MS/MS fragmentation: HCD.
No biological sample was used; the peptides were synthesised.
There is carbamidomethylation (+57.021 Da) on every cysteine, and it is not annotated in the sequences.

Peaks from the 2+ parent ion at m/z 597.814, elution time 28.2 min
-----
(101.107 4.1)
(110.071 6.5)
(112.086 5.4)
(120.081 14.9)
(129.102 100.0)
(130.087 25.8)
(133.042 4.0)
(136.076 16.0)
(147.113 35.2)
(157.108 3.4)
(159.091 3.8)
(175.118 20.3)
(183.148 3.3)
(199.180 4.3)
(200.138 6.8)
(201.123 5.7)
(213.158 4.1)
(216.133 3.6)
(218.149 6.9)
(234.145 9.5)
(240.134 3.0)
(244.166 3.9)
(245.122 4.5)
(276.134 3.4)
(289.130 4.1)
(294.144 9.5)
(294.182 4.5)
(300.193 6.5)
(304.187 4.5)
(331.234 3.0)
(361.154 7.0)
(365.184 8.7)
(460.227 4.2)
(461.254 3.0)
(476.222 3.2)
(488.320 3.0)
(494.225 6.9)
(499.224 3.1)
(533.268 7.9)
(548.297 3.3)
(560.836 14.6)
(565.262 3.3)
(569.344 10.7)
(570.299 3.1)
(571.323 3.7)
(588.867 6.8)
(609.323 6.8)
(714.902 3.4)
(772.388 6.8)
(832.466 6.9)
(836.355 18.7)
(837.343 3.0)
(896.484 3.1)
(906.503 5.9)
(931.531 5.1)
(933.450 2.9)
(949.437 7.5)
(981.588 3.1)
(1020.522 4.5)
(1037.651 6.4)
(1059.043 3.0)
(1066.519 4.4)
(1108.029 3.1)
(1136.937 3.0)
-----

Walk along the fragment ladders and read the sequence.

Since the precursor at m/z 597.814 has charge 2+, its neutral mass is 1193.613 Da.

y ions, from the C-terminus, starting at water plus a proton (19.018):
y1 147.113: +128.095 = K
y2 234.145: +87.032 = S
y3 365.184: +131.039 = M
y4 494.225: +129.041 = E
y(n) 906.503: +412.278 = a stretch that the mass alone does not identify
y(n) 1066.519: +160.016 = C(+57.02)
The whole peptide (MH+) lies 128.10 above the last y ion, matching K

Reading, N- to C-terminus: KC[gap 412.278]EMSK (unresolved stretches are given as masses).

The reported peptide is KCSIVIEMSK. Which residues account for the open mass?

412.278: SIVI, 412.269 by calculation
Calculated mass 1193.615 Da; observed 1193.613 Da.

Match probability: 0.99
Marked peaks:
101.107 a1
129.102 y1-18
130.087 y1-17
133.042 C(cam) immonium
147.113 y1
216.133 y2-18
234.145 y2
289.130 b2
300.193 internal SIV
361.154 internal CSI
365.184 y3
476.222 y4-18
494.225 y4
570.299 b5-18
906.503 y8
1066.519 y9